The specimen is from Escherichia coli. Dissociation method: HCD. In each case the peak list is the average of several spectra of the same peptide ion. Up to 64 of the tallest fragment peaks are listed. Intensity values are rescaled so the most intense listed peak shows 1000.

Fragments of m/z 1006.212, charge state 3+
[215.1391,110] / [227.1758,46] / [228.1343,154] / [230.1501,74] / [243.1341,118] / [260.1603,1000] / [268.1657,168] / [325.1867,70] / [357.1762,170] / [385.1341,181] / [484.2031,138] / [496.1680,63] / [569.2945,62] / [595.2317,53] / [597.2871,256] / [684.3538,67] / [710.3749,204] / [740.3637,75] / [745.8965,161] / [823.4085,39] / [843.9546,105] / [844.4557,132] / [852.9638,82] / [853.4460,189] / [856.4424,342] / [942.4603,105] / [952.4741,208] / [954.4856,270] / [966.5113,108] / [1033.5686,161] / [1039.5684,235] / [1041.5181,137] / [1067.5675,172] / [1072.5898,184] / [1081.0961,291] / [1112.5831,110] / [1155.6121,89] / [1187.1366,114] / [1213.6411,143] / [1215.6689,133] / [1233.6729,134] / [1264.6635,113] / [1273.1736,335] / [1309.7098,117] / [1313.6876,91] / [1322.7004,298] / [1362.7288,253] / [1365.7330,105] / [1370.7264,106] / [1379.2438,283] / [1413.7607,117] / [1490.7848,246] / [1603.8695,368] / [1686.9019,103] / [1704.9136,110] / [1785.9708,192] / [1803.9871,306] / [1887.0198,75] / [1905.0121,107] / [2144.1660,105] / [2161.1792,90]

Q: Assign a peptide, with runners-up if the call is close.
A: LNEVDLVLHSLEQITVTKQPN(+0.98)GDVIIQ
Certainty: 99%
Could also be: none

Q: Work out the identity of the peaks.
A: 260.1603 -> y2; 856.4424 -> y8; 1112.5831 -> y10; 1213.6411 -> y11; 1413.7607 -> y13; 228.1343 -> b2; 357.1762 -> b3; 684.3538 -> b6; 1033.5686 -> b9; 1233.6729 -> b11; 1362.7288 -> b12; 1490.7848 -> b13; 745.8965 -> b13++; 1603.8695 -> b14; 1704.9136 -> b15; 852.9638 -> b15++; 1803.9871 -> b16; 2161.1792 -> b19; 1081.0961 -> b19++; 1187.1366 -> b21++; 1273.1736 -> b23++; 1322.7004 -> b24++; 1379.2438 -> b25++; 243.1341 -> y2-NH3; 1686.9019 -> b15-H2O; 843.9546 -> b15-H2O++; 844.4557 -> b15-NH3++; 1785.9708 -> b16-H2O; 1887.0198 -> b17-H2O; 2144.1660 -> b19-NH3; 1072.5898 -> b19-NH3++; 1313.6876 -> b24-H2O++; 1370.7264 -> b25-NH3++; 215.1391 -> int IT; 227.1758 -> int II; 230.1501 -> int TK; 385.1341 -> int PN(+0.98)GD; 484.2031 -> int PN(+0.98)GDV; 597.2871 -> int PN(+0.98)GDVI